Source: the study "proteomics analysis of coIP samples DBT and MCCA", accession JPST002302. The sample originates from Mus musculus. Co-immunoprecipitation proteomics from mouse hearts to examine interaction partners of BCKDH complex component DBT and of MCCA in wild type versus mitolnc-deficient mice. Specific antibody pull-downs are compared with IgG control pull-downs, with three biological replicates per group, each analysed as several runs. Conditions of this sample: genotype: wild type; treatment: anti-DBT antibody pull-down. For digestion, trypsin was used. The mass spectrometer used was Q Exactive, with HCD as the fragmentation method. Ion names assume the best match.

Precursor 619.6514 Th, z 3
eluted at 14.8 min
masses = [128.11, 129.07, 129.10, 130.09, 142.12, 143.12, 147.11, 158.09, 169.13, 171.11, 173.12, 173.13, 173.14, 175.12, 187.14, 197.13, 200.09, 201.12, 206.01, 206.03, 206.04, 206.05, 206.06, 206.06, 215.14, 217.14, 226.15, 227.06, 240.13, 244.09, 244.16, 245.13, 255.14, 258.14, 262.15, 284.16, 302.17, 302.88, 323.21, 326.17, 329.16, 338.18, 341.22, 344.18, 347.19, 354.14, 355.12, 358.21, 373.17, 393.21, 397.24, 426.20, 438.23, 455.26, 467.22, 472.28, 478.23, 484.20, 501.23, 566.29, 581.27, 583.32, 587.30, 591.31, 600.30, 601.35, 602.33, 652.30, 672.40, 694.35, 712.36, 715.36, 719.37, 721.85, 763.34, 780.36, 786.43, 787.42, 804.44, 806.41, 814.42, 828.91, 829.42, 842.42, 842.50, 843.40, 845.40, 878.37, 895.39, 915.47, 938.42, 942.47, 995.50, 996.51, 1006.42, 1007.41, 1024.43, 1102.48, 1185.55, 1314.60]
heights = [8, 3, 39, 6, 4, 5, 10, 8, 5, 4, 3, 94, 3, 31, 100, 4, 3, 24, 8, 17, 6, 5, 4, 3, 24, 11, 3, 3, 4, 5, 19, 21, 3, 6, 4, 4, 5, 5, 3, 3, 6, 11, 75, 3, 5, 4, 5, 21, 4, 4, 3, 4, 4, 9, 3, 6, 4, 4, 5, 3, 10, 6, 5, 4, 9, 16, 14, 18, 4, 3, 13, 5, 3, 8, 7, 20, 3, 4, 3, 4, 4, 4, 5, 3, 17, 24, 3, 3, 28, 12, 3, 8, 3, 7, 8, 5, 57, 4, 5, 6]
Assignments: y1-H2O = 129.10, y1-NH3 = 130.09, y1 = 147.11, y3++ = 171.11, a2 = 173.13, b2 = 201.12, y2-H2O = 226.15, y2 = 244.16, b3-H2O = 284.16, b3 = 302.17, y3-H2O = 323.21, y3 = 341.22, internal KED = 373.17, b4-H2O = 397.24, y4-NH3 = 438.23, y4 = 455.26, internal KEDQ = 501.23, y5-NH3 = 566.29, y5 = 583.32, y6 = 712.36, y12++ = 721.85, b7 = 787.42, y14++ = 828.91, y14++ isotope = 829.42, y7 = 843.40, b8 = 915.47, y8 = 942.47, y10 = 1185.55, y11 = 1314.60
Peptide call: TVTIKEDQVMQ[+0.9840]QNPPK, 0.98
PTMs: deamidation on Q11
Theoretical neutral mass: 1855.9350 Da
Precursor error: -1.4 ppm
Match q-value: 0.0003
Protein match: Myosin-6 (Myh6, Q02566)
Observed mass: 1855.932 Da
Order taken from the database: T1-V2